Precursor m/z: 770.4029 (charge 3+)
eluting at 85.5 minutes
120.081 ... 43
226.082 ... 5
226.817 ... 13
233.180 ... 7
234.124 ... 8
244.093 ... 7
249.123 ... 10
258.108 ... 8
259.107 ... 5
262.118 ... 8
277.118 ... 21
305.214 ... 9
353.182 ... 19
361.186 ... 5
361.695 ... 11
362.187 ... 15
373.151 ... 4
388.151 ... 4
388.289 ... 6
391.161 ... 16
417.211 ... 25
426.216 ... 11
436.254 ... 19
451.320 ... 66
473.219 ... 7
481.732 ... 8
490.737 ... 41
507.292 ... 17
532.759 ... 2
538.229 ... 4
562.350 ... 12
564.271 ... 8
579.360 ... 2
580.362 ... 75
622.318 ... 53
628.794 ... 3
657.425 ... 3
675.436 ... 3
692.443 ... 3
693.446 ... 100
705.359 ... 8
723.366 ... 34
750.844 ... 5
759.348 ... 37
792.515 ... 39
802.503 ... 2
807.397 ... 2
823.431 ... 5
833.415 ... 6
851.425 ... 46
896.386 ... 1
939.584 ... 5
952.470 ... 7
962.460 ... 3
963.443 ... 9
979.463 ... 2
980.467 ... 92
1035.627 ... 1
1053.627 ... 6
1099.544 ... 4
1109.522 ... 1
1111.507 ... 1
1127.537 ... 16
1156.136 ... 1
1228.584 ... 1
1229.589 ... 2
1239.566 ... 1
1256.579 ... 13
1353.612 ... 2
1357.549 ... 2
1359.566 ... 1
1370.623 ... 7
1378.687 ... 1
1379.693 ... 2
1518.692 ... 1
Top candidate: [+304.2071]-MADTQEFENFVLEK[+304.2071]
How sure: 99%
PTMs: a TMTpro tag on the N-terminus and a TMTpro tag on K14; Elemental formula: C91[13C]14H163N19[15N]4O32S; Calculated mass: 2308.1906 Da; Mass error: -1.6 ppm; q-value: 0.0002
Labelled peaks:
* 451.320 = y1
* 580.362 = y2
* 693.446 = y3
* 792.515 = y4
* 939.584 = y5
* 1053.627 = y6
* 436.254 = b1
* 507.292 = b2
* 622.318 = b3
* 723.366 = b4
* 851.425 = b5
* 980.467 = b6
* 1127.537 = b7
* 1256.579 = b8
* 1370.623 = b9
* 562.350 = y2-H2O
* 675.436 = y3-H2O
* 705.359 = b4-H2O
* 833.415 = b5-H2O
* 962.460 = b6-H2O
* 963.443 = b6-NH3
* 1109.522 = b7-H2O
* 823.431 = a5
* 952.470 = a6
* 1099.544 = a7
* 1228.584 = a8
* 226.082 = EN-H2O internal
* 234.124 = NF-CO internal
* 244.093 = EN internal
* 249.123 = EF-CO internal
* 258.108 = QE internal
* 259.107 = EF-H2O internal
* 262.118 = NF internal
* 277.118 = EF internal
* 361.186 = NFV internal
* 373.151 = FEN-H2O internal
* 391.161 = FEN internal
* 538.229 = FENF internal
* 120.081 = imm. F
* 305.214 = intact tag
* 1229.589 = a8 iso1

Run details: The protease here was trypsin. Spectra were acquired on Orbitrap Fusion Lumos.